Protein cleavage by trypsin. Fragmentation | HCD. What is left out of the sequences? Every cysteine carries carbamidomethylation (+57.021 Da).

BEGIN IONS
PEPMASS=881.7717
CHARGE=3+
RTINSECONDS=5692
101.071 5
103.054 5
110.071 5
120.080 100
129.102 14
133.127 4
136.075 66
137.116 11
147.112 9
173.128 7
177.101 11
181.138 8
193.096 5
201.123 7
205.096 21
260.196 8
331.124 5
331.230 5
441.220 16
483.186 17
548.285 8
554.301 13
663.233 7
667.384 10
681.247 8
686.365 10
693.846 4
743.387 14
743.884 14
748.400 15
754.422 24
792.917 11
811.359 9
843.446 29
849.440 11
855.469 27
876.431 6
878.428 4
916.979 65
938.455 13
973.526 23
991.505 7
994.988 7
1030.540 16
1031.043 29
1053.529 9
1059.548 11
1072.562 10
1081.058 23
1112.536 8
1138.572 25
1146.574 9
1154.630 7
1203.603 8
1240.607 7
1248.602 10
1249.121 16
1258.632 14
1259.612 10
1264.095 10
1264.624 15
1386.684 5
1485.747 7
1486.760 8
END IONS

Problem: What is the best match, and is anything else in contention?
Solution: FGYDTNLFTVVQGEMRVPEEALK
Match probability: 99%

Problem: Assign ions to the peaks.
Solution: 147.11 y_1, 260.20 y_2, 331.23 y_3, 686.37 y_6, 1072.56 y_9, 1258.63 y_11, 1386.68 y_12, 693.85 y_12^2+, 1485.75 y_13, 743.39 y_13^2+, 792.92 y_14^2+, 843.45 y_15^2+, 916.98 y_16^2+, 973.53 y_17^2+, 1030.54 y_18^2+, 1081.06 y_19^2+, 1138.57 y_20^2+, 1248.60 y_22^2+, 205.10 b_2, 483.19 b_4, 811.36 b_7, 1249.12 b_22^2+, 129.10 y_1-H2O, 681.25 b_6-NH3, 1240.61 b_11-NH3, 177.10 a_2, 173.13 int TV-CO, 201.12 int TV, 331.12 int DTN, 101.07 imm. Q, 120.08 imm. F, 136.08 imm. Y, 743.88 y_13^2+ M+1, 1031.04 y_18^2+ M+1, 1486.76 y_13 M+1